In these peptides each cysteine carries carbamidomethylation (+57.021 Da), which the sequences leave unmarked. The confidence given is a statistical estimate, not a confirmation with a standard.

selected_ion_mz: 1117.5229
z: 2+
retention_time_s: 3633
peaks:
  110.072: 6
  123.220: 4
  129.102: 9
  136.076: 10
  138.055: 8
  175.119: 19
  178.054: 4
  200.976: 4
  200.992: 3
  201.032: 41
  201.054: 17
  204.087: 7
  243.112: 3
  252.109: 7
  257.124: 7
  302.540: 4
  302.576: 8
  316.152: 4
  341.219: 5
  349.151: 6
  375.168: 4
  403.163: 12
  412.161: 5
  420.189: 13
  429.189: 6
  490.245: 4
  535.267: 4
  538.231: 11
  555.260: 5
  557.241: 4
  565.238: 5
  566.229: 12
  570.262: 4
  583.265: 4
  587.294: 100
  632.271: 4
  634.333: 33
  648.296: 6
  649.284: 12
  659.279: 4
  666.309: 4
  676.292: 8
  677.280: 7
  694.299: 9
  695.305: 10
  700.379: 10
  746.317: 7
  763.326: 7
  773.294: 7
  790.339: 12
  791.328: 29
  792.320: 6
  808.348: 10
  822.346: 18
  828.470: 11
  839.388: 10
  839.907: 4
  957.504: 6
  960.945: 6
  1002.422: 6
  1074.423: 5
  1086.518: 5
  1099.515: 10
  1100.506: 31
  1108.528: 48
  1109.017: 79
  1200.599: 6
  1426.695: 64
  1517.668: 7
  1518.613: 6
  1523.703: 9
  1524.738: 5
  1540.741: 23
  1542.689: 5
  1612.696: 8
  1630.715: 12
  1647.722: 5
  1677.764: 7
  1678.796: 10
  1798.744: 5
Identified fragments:
ion	m/z
y1	175.119
y3	490.245
y4	587.294
y5	700.379
y6	828.470
y7	957.504
y9	1200.599
y11	1426.695
y12	1540.741
y13^2	839.388
b3	429.189
b4	557.241
b5	694.299
b6	808.348
b13	1647.722
y4-NH3	570.262
y8-NH3^2	535.267
y12-NH3	1523.703
b3-NH3	412.161
b5-H2O	676.292
b5-NH3	677.280
b6-H2O	790.339
b6-NH3	791.328
b9-NH3^2	566.229
b13-NH3	1630.715
a5	666.309
precursor-H2O^2	1108.528
precursor-NH3^2	1109.017
internal-HN	252.109
H immonium	110.072
ID: QWNQHNPENEEKIPWER - 99%
Precursor error: +0.5 ppm | Bond coverage: 11 of 16 | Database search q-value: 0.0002 | Protein: Reticulocalbin-3 (GEV33_013324, A0A8J6L2S1) | Organism: Tenebrio molitor | Precursor neutral mass: 2233.031 Da | Order not fixed by the main ion series: Q1-N3, P7-E8, N9-E10, W15-E16

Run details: Sample from Tenebrio molitor. Sample details: material: ovary; time: 1 days post-eclosion. Proteolysis: trypsin. Acquisition: HCD on Q Exactive HF.